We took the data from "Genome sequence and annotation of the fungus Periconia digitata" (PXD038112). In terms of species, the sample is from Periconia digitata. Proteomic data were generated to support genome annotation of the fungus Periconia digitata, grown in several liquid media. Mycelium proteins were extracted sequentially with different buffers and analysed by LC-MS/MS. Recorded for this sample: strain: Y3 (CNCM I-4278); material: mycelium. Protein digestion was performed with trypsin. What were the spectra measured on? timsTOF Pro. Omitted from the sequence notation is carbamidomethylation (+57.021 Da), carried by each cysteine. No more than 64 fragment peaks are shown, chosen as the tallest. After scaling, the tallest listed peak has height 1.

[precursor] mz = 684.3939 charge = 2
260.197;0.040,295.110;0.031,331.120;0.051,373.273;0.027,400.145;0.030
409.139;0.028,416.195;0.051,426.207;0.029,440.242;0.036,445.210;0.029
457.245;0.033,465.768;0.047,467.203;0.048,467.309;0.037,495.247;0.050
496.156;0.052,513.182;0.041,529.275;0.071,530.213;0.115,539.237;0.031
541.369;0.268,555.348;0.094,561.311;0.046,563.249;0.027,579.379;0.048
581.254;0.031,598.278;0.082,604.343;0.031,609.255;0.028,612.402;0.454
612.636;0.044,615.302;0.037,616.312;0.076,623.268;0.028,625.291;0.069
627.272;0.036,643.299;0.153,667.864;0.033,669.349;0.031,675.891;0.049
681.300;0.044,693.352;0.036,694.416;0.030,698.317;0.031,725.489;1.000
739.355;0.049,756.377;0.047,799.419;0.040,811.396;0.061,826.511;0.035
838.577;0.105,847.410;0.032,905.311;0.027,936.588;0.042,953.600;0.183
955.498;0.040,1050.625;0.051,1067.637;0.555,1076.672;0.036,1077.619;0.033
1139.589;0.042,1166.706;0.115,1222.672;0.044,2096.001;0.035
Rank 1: SNVNDIIAPALIK [99%]
Bond coverage: 9 of 12; Protein match: Enolase (PDIGIT_LOCUS14994, A0A9W4XRQ3); Residues: 67-79; Precursor neutral mass: 1366.773 Da; Cleavage: one end was not made by the enzyme; Order not fixed by the main ion series: S1-N2, P9-A10, I12-K13
Labelled peaks:
mz,ion
725.489,y7
1067.637,y10
612.402,y6
541.369,y5
953.600,y9
643.299,b6
1166.706,y11
530.213,b5
838.577,y8
625.291,b6-H2O
1050.625,y10-NH3
739.355,b7-NH3
675.891,precursor-NH3^2+
756.377,b7
936.588,y9-NH3
513.182,b5-NH3
260.197,y2
615.302,a6
373.273,y3